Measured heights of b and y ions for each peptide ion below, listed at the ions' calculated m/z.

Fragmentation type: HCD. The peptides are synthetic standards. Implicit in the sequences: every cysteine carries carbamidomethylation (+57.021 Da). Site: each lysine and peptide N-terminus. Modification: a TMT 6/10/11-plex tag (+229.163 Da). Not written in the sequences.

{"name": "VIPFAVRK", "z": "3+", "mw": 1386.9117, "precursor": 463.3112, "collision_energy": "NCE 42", "peakList": [[946.604,18,"y6"],[849.551,2,"y5"],[757.481,12,"b5"],[702.482,1,"y4"],[686.444,21,"b4"],[539.375,2,"b3"],[532.377,2,"y2"],[506.829,2,"b7^2+"],[473.805,27,"y6^2+"],[442.323,100,"b2"],[425.279,1,"y5^2+"],[376.276,32,"y1"],[351.745,3,"y4^2+"],[266.692,1,"y2^2+"]]}

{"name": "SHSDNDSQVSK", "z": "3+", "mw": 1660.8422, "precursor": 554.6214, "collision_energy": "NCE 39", "peakList": [[1100.481,4,"b8"],[972.422,7,"b7"],[885.390,13,"b6"],[777.467,9,"y5"],[690.435,9,"y4"],[656.320,13,"b4"],[562.376,55,"y3"],[550.744,10,"b8^2+"],[541.293,8,"b3"],[486.715,32,"b7^2+"],[463.308,100,"y2"],[454.261,20,"b2"],[443.199,72,"b6^2+"],[385.685,25,"b5^2+"],[376.276,27,"y1"],[328.664,17,"b4^2+"],[317.202,4,"b1"],[271.150,6,"b3^2+"],[232.158,5,"y2^2+"]]}

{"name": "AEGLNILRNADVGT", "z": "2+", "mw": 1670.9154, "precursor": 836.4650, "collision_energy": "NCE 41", "peakList": [[1371.723,4,"y13"],[1242.680,11,"y12"],[1185.659,2,"y11"],[1072.575,7,"y10"],[958.532,7,"y9"],[940.567,11,"b7"],[845.448,11,"y8"],[827.482,40,"b6"],[732.363,9,"y7"],[714.398,100,"b5"],[600.355,30,"b4"],[487.271,44,"b3"],[430.250,39,"b2"],[301.207,40,"b1"]]}

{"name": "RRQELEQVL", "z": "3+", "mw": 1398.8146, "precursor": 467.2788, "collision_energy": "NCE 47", "peakList": [[1041.600,3,"b6"],[799.474,1,"b4"],[585.333,6,"b7^2+"],[542.372,3,"b2"],[521.304,82,"b6^2+"],[456.782,22,"b5^2+"],[400.240,100,"b4^2+"],[335.719,22,"b3^2+"],[271.690,15,"b2^2+"],[231.170,6,"y2"],[193.639,1,"b1^2+"],[132.102,47,"y1"]]}

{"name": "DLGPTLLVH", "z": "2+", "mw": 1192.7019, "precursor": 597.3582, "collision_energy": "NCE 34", "peakList": [[1038.640,4,"b8"],[939.571,16,"b7"],[826.487,19,"b6"],[713.403,13,"b5"],[515.303,9,"b3"],[458.281,6,"b2"],[368.229,4,"y3"],[345.197,7,"b1"],[255.145,25,"y2"],[156.077,100,"y1"]]}